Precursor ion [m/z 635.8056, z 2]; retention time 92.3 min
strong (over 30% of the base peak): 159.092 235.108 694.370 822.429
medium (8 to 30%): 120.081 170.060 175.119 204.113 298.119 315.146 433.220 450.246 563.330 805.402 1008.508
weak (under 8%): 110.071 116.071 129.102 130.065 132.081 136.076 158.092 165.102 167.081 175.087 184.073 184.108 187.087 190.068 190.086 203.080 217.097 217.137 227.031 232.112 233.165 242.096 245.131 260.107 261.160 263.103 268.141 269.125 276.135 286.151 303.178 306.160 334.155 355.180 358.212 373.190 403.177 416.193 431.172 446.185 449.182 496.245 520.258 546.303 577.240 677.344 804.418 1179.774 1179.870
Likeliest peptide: DFWQMIFQR
Reliability: high
Chemical formula: C60H83N15O14S
Calculated mass: 1269.5965 Da
Intensity explained: 80%
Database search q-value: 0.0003
Protein: Receptor-type tyrosine-protein phosphatase C (PTPRC, P08575)
Position in protein: 1045-1053
Protein's organism: Homo sapiens
Neutral mass: 1269.597 Da
Residues the ladder does not order: D1-F2
Ions assigned:
  159.09 Imm-W
  694.37 y5
  822.43 y6
  235.11 a2
  805.40 y6-NH3
  563.33 y4
  1008.51 y7
  120.08 Imm-F
  450.25 y3
  175.12 y1
  315.15 internal WQ
  433.22 y3-NH3
  286.15 y2-NH3
  303.18 y2
  276.14 internal FQ
  263.10 b2
  260.11 internal QM
  373.19 internal QMI
  449.18 b3
  158.09 y1-NH3
  217.14 internal MI-CO
  677.34 y5-NH3
  446.19 internal WQM
  232.11 internal QM-CO
  546.30 y4-NH3
  233.17 internal IF-CO
  306.16 internal FW-CO
  334.16 internal FW
  496.25 y7-NH3²⁺
  245.13 internal MI
  577.24 b4
  431.17 b3-H2O
  520.26 internal QMIF
  261.16 internal IF

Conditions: Taxonomy: Homo sapiens. The peptides went into the measurement without being digested by a protease. Mass spectrometer used: orbitrap.